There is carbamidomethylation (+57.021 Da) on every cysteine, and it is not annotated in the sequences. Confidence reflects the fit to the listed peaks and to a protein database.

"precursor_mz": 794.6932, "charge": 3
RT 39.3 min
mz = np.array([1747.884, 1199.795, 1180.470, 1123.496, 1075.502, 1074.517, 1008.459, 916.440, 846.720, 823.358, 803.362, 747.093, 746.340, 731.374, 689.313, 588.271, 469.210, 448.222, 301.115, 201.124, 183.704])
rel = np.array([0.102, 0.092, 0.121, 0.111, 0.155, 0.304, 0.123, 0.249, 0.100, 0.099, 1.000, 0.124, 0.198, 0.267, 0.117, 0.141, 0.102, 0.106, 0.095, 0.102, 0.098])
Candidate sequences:
- DIHTGGQNNADGQGTIGGTGPSGDR: highly likely, 90%
Formula: C93H148N34O40
Monoisotopic mass: 2381.0592 Da
Error: -0.6 ppm
Explained intensity: 69%
Precursor neutral mass: 2381.058 Da
Residues whose order the peaks leave open: D1-N8, G12-Q13, G14-T15, G20-R25
Annotated peaks:
803.36,y9
1074.52,y12
916.44,y10
746.34,y8
588.27,y6
1008.46,b10
689.31,y7
1123.50,b11
201.12,a2
469.21,b9^2
823.36,b8
301.12,int NAD

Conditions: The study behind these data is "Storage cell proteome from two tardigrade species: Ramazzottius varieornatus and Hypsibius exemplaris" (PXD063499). The study's record names Ramazzottius varieornatus and Hypsibius exemplaris. Recorded for this sample: material: storage cells; treatment: starved 48 h. Digested with trypsin. Fragmentation by HCD; spectra measured on Orbitrap Exploris 480.